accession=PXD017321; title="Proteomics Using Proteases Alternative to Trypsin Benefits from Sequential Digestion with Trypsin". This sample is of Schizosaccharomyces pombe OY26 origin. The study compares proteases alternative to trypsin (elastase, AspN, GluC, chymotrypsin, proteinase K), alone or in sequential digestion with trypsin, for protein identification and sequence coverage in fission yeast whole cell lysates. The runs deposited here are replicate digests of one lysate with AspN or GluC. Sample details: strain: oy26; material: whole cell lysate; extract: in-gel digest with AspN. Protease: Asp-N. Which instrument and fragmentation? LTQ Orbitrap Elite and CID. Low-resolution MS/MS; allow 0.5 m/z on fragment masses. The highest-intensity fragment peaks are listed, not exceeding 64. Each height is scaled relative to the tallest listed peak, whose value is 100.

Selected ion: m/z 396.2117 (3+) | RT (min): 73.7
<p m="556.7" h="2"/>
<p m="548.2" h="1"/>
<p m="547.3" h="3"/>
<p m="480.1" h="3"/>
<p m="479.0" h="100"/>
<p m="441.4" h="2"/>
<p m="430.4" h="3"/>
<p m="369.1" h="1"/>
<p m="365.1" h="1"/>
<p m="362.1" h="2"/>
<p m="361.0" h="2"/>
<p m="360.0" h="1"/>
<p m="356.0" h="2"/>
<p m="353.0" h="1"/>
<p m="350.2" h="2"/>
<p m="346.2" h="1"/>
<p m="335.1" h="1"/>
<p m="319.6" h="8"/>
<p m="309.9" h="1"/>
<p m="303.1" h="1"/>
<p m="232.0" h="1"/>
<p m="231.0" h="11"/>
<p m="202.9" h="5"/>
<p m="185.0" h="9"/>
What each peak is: 202.9 a2 | 231.0 b2 | 319.6 y8^3 | 430.4 y7^2 | 479.0 y8^2 | 547.3 b9-H2O^2 | 556.7 b9^2
ID: DDPLKWRSLG 99%
Modified residues: none | Calculated monoisotopic mass: 1185.6142 Da | Cleavages seen: 3 of 9 | Precursor neutral mass: 1185.613 Da | Residues whose order the peaks leave open: L4-L9